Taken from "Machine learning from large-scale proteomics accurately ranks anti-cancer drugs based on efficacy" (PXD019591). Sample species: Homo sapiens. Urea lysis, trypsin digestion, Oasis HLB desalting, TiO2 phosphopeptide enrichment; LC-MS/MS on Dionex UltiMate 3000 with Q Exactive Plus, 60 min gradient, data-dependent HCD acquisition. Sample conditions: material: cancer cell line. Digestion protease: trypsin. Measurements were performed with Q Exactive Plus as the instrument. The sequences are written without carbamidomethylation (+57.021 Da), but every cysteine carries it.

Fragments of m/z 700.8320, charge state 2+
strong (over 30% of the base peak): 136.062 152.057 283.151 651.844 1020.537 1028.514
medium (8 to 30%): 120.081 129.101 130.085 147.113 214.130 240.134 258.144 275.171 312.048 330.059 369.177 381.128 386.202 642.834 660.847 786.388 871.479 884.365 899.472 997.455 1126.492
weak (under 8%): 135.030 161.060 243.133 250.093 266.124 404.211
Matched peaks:
120.081 imm. F
129.101 y1-H2O
130.085 y1-NH3
147.113 y1
214.130 b2
243.133 int IE
258.144 y2-NH3
275.171 y2
283.151 b3-H3PO4
381.128 b3
386.202 y3-H2O
404.211 y3
651.844 prec-H3PO4++
786.388 b8-H3PO4
884.365 b8
899.472 b9-H3PO4
997.455 b9
1020.537 y9
1028.514 b10-H3PO4
1126.492 b10
Peptide matches:
- RGS[Phospho]PTTGFIEQK, high, 99%
Monoisotopic mass: 1399.6497 Da | Explained intensity: 66% | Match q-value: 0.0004 | Species: Homo sapiens | Precursor neutral mass: 1399.649 Da